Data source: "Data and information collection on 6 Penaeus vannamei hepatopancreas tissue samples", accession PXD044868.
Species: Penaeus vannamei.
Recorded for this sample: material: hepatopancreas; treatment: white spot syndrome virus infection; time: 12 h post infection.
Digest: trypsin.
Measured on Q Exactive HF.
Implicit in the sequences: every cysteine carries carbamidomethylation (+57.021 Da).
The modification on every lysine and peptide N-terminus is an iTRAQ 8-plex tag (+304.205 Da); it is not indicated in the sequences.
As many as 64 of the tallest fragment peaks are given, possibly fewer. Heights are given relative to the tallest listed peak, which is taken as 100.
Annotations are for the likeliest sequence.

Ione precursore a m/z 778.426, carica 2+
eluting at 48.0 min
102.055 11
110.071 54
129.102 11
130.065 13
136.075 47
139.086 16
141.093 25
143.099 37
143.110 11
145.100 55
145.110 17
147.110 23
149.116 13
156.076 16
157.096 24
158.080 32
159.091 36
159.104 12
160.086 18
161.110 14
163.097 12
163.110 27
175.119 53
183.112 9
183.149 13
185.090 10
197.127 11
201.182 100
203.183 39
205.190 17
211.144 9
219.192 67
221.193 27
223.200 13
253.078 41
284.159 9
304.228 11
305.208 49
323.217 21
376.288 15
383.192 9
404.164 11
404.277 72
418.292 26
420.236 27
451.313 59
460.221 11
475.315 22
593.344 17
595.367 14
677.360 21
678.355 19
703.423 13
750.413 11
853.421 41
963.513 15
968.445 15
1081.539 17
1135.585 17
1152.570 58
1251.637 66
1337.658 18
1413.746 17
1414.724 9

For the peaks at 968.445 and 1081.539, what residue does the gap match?
The observed gap, 113.094, agrees with the residue mass of leucine or isoleucine (L/I), 113.084.

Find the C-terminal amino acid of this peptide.
R = arginine.

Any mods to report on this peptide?
No, nothing to report.

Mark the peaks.
102.06 E immonium, 136.08 Y immonium, 175.12 y1, 376.29 a1, 404.28 b1, 475.32 b2, 593.34 y5, 703.42 b4, 853.42 y7, 963.51 b6, 968.45 y8, 1081.54 y9, 1152.57 y10

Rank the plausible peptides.
VALDMEIAAYR (0.99)

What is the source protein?
Lamin Dm0 (C7M84_010973, A0A3R7Q7T6), residues 252 to 262.

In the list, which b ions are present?
b1, b2, b4 and b6.